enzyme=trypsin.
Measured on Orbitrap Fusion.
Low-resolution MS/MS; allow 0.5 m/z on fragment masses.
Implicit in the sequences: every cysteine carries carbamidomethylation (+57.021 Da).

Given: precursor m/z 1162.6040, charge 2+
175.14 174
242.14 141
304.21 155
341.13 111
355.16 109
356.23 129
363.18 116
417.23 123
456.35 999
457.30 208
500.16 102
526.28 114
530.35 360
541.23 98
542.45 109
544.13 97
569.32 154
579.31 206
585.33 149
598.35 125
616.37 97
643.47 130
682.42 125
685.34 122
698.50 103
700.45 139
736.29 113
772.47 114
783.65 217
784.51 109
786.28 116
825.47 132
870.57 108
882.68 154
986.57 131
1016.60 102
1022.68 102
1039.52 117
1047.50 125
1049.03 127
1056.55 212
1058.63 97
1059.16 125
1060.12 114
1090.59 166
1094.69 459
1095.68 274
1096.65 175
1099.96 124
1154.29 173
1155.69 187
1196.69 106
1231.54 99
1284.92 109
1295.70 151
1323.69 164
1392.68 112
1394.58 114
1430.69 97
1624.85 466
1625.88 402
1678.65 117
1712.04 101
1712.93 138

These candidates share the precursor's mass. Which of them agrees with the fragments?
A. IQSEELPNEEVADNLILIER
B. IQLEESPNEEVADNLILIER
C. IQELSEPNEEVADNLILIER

B, peptide IQLEESPNEEVADNLILIER. Counting the matched b and y ions gives 12 for A, 14 for B and 12 for C.

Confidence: 0.99
Fragment matches: 175.14 -> y1 +R, 304.21 -> y2 +E, 417.23 -> y3 +I, 530.35 -> y4 +L, 643.47 -> y5 +I, 870.57 -> y7 +NL, 1056.55 -> y9 +AD, 1155.69 -> y10 +V, 1624.85 -> y14, 1712.04 -> y15 +S, 242.14 -> b2 +IQ, 355.16 -> b3 +L, 700.45 -> b6 +EES, 1039.52 -> y9-NH3, 698.50 -> y12-H2O++, 682.42 -> b6-H2O, 456.35 -> a4, 585.33 -> a5, 1625.88 -> y14 isotope